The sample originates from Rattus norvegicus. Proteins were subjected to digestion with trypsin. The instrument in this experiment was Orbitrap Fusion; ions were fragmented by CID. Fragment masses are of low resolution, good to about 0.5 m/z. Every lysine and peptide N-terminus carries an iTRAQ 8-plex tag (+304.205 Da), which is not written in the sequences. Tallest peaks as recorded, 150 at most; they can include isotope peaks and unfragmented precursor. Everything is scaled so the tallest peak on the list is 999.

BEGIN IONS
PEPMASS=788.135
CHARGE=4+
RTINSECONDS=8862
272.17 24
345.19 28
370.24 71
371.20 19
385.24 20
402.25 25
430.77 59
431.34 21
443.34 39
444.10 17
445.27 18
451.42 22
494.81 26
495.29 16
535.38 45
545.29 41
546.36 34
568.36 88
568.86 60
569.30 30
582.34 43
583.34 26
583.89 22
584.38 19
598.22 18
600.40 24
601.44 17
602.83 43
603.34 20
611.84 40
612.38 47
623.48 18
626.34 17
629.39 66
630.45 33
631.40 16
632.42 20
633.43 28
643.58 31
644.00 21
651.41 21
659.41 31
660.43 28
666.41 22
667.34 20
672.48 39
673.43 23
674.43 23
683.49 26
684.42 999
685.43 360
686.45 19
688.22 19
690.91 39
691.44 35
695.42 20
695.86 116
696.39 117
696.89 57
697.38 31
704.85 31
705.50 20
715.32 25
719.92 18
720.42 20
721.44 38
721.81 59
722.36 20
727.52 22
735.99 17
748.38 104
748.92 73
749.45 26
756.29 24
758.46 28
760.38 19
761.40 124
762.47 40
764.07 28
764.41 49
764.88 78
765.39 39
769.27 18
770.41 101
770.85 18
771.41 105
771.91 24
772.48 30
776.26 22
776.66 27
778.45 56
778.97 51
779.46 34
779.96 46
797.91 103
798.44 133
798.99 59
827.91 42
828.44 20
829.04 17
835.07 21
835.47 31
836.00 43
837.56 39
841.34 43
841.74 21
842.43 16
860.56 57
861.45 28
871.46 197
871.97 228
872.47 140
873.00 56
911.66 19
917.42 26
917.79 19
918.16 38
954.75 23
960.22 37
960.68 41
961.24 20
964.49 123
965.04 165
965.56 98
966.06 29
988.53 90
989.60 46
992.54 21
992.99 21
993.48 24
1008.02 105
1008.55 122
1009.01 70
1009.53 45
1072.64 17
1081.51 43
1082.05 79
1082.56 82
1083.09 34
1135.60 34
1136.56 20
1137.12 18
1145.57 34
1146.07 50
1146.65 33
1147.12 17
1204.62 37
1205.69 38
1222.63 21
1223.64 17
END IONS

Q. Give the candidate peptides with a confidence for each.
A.
* DDPEVQFSWFVDDVEVHTAQTQPR | 99%

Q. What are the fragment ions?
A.
- y2, 272.17
- b2, 535.38
- b7++, 568.36
- y5, 629.39
- y5 iso1, 630.45
- b3, 632.42
- y13++, 748.38
- b4, 761.40
- b4 iso1, 762.47
- y14++, 797.91
- b5, 860.56
- b5 iso1, 861.45
- y15++, 871.46
- y16++, 964.49
- b6, 988.53
- b6 iso1, 989.60
- y17++, 1008.02
- b7, 1135.60
- b7 iso1, 1136.56
- b8, 1222.63
- b8 iso1, 1223.64

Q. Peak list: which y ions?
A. y2, y5, y13, y14, y15, y16 and y17.

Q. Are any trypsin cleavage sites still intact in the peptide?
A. The peptide contains none.

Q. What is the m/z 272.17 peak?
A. Peak at m/z 272.17, assigned y2: the last 2 residues (PR), charge 1+.